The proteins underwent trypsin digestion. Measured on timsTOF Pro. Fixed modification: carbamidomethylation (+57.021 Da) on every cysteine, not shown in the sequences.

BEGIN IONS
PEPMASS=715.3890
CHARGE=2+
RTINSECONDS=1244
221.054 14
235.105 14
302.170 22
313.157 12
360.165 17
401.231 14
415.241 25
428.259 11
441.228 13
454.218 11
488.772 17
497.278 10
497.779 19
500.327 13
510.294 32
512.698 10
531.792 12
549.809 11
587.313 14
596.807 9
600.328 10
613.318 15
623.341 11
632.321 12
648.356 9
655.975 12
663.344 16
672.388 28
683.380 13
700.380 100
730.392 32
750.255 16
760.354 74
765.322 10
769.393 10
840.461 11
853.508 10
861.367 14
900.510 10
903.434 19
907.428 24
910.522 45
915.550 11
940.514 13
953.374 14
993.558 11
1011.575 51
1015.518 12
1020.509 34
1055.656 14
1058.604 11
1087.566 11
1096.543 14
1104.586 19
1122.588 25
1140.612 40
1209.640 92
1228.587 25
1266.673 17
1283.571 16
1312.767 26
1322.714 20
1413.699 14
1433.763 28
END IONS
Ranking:
- LSEKELPLTESLA 85%
Mods: none; Precursor error: -5.4 ppm; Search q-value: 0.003; Neutral mass: 1428.763 Da; Specificity: one end was not made by the enzyme
Peak identities: 302.17 a3; 441.23 b4-NH3; 497.28 b9-H2O++; 497.78 b9-NH3++; 587.31 b5; 672.39 a6; 700.38 b6; 730.39 y7; 910.52 b8; 993.56 b9-H2O; 1011.58 b9; 1122.59 b10-H2O; 1140.61 b10; 1209.64 b11-H2O; 1322.71 b12-H2O